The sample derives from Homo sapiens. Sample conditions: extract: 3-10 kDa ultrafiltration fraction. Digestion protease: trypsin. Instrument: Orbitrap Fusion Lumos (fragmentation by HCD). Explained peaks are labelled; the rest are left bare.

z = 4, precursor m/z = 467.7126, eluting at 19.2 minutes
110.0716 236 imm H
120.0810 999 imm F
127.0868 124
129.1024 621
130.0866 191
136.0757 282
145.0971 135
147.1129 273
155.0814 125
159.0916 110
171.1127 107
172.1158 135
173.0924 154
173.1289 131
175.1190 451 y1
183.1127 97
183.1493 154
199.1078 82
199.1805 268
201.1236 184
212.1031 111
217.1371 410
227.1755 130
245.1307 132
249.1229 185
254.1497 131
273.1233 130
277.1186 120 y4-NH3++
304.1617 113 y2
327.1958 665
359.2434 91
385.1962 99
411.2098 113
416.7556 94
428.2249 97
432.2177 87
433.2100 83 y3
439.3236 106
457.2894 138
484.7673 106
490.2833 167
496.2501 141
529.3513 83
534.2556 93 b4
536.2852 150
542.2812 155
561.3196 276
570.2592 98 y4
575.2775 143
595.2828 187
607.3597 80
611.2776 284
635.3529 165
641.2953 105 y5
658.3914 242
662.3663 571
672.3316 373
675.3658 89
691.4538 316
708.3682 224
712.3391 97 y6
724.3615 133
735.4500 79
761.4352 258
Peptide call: KFEEFQTDMAAHEER [almost certain, 99%]
Formula: C80H118N22O28S
Theoretical neutral mass: 1866.8207 Da
Matched intensity: 19%
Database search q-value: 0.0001
Observed mass: 1866.821 Da
Likely interfering peptide: GIHVEVPPAEAER (3+, m/z 468.58): 171.11 -> b2; 536.29 -> b5; 575.28 -> y5; 635.35 -> b6; 672.33 -> y6